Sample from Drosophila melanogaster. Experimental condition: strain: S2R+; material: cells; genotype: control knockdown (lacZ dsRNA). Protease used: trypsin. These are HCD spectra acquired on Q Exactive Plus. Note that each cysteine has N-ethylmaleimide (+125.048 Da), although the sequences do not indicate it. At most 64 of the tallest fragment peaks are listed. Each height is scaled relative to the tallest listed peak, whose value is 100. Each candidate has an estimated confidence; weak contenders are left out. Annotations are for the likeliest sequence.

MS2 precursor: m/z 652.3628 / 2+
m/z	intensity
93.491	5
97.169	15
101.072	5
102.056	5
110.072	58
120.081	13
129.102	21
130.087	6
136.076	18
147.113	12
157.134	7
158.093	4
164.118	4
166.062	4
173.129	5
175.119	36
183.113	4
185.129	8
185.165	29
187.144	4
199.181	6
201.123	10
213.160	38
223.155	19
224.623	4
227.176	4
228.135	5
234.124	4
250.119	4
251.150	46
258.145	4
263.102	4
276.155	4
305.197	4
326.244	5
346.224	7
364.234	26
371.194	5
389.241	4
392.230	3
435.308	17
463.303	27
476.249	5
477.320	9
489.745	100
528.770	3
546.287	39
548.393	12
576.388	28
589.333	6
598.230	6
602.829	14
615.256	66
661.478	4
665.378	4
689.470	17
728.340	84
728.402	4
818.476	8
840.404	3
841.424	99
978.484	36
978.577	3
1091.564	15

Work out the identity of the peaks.
175.119	y1
615.256	y4
728.340	y5
841.424	y6
978.484	y7
489.745	y7^2
1091.564	y8
546.287	y8^2
602.829	y9^2
213.160	b2
326.244	b3
463.303	b4
576.388	b5
689.470	b6
158.093	y1-NH3
598.230	y4-NH3
185.165	a2
435.308	a4
548.393	a5
661.478	a6
199.181	internal LL-CO
223.155	internal LH-CO
227.176	internal LL
251.150	internal LH
364.234	internal LLH
477.320	internal LLHL
110.072	immonium H

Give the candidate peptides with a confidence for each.
#1 VLLHLLPCDR 0.99

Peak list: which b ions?
b2, b3, b4, b5 and b6.